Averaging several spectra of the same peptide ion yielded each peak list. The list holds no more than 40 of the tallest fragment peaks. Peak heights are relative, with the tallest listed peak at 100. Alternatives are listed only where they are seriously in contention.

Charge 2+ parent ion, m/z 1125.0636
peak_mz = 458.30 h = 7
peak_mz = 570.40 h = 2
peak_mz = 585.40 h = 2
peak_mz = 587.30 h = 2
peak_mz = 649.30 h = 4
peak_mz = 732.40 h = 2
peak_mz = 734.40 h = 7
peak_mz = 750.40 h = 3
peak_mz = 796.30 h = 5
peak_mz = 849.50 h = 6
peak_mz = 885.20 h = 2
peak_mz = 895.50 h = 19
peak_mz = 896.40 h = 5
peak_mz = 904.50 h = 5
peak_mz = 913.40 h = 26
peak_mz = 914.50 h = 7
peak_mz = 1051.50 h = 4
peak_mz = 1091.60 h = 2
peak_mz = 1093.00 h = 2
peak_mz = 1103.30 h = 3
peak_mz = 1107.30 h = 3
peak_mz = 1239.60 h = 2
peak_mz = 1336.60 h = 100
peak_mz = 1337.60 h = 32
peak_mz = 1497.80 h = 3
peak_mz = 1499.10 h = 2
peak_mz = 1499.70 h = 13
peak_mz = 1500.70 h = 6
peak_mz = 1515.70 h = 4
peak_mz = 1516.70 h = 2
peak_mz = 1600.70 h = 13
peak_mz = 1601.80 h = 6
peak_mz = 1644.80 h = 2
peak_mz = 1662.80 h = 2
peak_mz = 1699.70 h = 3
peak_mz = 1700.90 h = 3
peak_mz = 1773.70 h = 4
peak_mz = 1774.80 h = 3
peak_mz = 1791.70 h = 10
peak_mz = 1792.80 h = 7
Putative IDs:
1. LAAFM[Oxidation]VTYPSTFGIFEPDVK	near certain, 99%
Modifications: oxidation on M5; Cleavages seen: 10 of 19; Protein: Putative glycine dehydrogenase (decarboxylating), mitochondrial (gcv2, Q09785); Location: 721-740; Protein's organism: Schizosaccharomyces pombe; Residues whose order the peaks leave open: L1-M5, S10-T11, G13-I14, P17-K20
Peak annotations: 458.30 = y4, 587.30 = y5, 649.30 = b6, 732.40 = b7-H2O, 734.40 = y6, 895.50 = b8-H2O, 904.50 = y8, 913.40 = b8, 914.50 = b8 M+1, 1051.50 = y9, 1239.60 = y11, 1336.60 = y12, 1337.60 = y12 M+1, 1497.80 = b14-H2O, 1499.70 = y13, 1500.70 = y13 M+1, 1515.70 = b14, 1516.70 = b14 M+1, 1600.70 = y14, 1601.80 = y14 M+1, 1644.80 = b15-H2O, 1662.80 = b15, 1699.70 = y15, 1773.70 = b16-H2O, 1791.70 = b16, 1792.80 = b16 M+1

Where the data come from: The sample originates from Schizosaccharomyces pombe. For these spectra the fragmentation method was CID. Fragment masses are of low resolution, good to about 0.5 m/z.